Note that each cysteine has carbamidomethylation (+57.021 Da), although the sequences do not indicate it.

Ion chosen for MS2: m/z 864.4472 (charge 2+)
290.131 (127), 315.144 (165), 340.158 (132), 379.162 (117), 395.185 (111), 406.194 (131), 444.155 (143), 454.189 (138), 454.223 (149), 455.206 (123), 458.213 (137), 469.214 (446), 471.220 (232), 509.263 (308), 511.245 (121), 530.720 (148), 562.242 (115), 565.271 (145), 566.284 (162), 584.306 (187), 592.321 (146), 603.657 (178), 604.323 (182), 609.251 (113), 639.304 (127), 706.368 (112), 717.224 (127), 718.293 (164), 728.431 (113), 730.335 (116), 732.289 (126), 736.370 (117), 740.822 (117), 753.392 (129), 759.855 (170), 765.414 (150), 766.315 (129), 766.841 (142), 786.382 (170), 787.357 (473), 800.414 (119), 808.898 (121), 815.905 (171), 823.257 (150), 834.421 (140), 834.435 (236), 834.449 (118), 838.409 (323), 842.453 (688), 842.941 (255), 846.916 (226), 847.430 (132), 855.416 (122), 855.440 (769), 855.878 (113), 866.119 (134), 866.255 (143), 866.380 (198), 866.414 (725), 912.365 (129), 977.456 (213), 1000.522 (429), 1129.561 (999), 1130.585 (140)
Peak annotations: 315.144 -> b2+, 455.206 -> internal PLED, 469.214 -> b3-NH3+, 800.414 -> y13++, 842.453 -> y7+, 855.440 -> precursor-H2O++, 1000.522 -> y9+, 1129.561 -> y10+
What it could be:
  QWK(+43.01)IEGTPLEDIQK - toss-up, 40%
Measured neutral mass: 1726.880 Da

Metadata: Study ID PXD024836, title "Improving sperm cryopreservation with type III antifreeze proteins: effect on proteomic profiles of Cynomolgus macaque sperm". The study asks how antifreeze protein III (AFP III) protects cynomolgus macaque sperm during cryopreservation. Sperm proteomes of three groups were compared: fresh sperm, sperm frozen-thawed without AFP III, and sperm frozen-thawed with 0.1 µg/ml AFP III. Recorded for this sample: organism: Macaca fascicularis; material: sperm. Protease used: trypsin. What were the spectra measured on? timsTOF Pro.